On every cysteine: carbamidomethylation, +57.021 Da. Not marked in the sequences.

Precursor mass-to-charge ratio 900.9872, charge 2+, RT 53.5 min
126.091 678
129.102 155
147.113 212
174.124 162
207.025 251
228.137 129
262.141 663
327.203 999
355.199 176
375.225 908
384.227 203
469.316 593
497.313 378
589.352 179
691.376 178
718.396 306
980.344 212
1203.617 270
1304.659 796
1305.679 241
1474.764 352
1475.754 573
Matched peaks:
147.11: y1+
262.14: y2+
375.23: y3+
589.35: y5+
718.40: y6+
1203.62: y10+
1304.66: y11+
1474.76: y13+
327.20: b3+
384.23: b4+
497.31: b5+
129.10: y1-H2O+
469.32: a5+
Best match: [Acetyl]-GVKGLTEQEVETILDK (prob. 99%)
Matched intensity: 70%; Bond coverage: 9 of 15; From protein: Cullin-3 (CUL3, Q13618); Species: Homo sapiens; Observed mass: 1799.960 Da; Order taken from the database: G1-K3, E7-V10, T12-I13

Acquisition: Material from Homo sapiens was analysed. Proteolysis: trypsin. MS/MS fragmentation: HCD.